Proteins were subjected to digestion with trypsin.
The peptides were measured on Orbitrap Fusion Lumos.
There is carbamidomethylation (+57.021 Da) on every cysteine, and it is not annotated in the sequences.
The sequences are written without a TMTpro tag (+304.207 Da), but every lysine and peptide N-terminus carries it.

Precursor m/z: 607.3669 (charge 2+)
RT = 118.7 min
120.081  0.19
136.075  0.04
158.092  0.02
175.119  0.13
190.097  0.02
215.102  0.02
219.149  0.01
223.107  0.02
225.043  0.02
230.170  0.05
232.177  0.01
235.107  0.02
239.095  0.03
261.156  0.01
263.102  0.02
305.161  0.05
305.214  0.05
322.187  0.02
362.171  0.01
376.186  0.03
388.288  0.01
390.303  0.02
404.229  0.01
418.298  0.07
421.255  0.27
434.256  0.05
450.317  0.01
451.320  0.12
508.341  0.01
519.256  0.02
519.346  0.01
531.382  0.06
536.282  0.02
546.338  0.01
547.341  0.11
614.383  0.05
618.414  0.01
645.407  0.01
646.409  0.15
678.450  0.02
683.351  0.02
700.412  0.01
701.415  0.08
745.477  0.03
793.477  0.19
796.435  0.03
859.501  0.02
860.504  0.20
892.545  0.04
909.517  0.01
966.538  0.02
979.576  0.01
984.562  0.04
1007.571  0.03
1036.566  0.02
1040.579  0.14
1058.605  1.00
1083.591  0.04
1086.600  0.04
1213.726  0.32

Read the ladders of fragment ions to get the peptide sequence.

The precursor, m/z 607.3669 with charge state 2+, has neutral mass 1212.719 Da.

Series: y; read from: C-terminus; start: water plus a proton (19.018):
y1 175.119: +156.101 = R
y2 322.187: +147.068 = F
y3 421.255: +99.068 = V
y4 536.282: +115.027 = D
y5 683.351: +147.069 = F
y6 796.435: +113.084 = L/I
From the last y ion to the intact peptide (MH+): 417.29 = L/I with the terminal +304.21

Take a proton (1.007) as the start and read the b series from the N-terminus:
b1 418.298: +417.291 = L/I with the terminal +304.21
b2 531.382: +113.084 = L/I
b3 678.450: +147.068 = F
b4 793.477: +115.027 = D
b5 892.545: +99.068 = V
Difference between MH+ less water and the last b ion: 303.17 = tentatively F + R, order unknown

This spectrum was matched to LLFDVFR, which has a computed mass of 1212.719 Da. The ladders do not distinguish L from I.

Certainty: 0.99
Peak labels:
| m/z | ion |
|---|---|
| 120.081 | Imm-F |
| 158.092 | y1-NH3 |
| 175.119 | y1 |
| 305.161 | y2-NH3 |
| 305.214 | tag ion |
| 322.187 | y2 |
| 362.171 | int(FDV) |
| 376.186 | int(LFD) |
| 390.303 | a1 |
| 404.229 | y3-NH3 |
| 418.298 | b1 |
| 421.255 | y3 |
| 519.256 | y4-NH3 |
| 531.382 | b2 |
| 536.282 | y4 |
| 678.450 | b3 |
| 683.351 | y5 |
| 793.477 | b4 |
| 796.435 | y6 |
| 892.545 | b5 |
| 1213.726 | precursor |
Probably mixed in: ELVVDFLSYK, 3+, precursor 607.69. Ions: y1 451.320, b2 547.341, y2 614.383, b3 646.409, y3 701.415, b4 745.477, b5 860.504, b6 1007.571